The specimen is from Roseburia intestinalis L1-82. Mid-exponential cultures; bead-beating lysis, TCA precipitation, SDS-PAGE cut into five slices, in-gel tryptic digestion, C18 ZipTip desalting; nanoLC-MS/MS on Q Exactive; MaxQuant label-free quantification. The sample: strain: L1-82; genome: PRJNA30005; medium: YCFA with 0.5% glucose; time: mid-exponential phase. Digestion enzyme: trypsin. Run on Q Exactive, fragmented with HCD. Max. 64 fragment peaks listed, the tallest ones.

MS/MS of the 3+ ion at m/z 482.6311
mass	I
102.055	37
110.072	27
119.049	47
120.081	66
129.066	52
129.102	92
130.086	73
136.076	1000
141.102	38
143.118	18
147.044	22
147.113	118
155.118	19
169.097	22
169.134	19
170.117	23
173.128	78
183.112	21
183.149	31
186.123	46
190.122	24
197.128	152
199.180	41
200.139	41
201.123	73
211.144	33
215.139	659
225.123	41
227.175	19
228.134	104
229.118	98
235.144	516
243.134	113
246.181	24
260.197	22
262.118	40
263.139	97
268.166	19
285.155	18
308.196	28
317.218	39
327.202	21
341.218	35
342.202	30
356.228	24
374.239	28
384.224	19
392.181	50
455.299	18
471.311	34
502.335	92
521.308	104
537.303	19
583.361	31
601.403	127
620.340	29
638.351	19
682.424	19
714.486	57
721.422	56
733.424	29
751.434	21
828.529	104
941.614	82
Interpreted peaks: 147.11 is y1 +K | 246.18 is y2 +V | 317.22 is y3 +A | 502.34 is y4 +K[Carbamidomethyl] | 601.40 is y5 +V | 714.49 is y6 +I | 828.53 is y7 +N | 941.61 is y8 +L | 471.31 is y8^2 | 263.14 is b2 +YV | 392.18 is b3 +E | 129.10 is y1-H2O | 130.09 is y1-NH3 | 235.14 is a2 | 199.18 is internal IL-CO | 200.14 is internal LN-CO | 201.12 is internal VE-CO | 215.14 is internal EI-CO | 225.12 is internal EI-H2O | 227.18 is internal IL | 228.13 is internal LN | 229.12 is internal VE | 243.13 is internal EI | 327.20 is internal NIV | 341.22 is internal ILN | 342.20 is internal VEI | 356.23 is internal VK[Carbamidomethyl]A | 455.30 is internal VK[Carbamidomethyl]AV | 102.06 is Imm-E | 136.08 is Imm-Y
Shortlist:
* YVEILNIVK[Carbamidomethyl]AVK - 0.70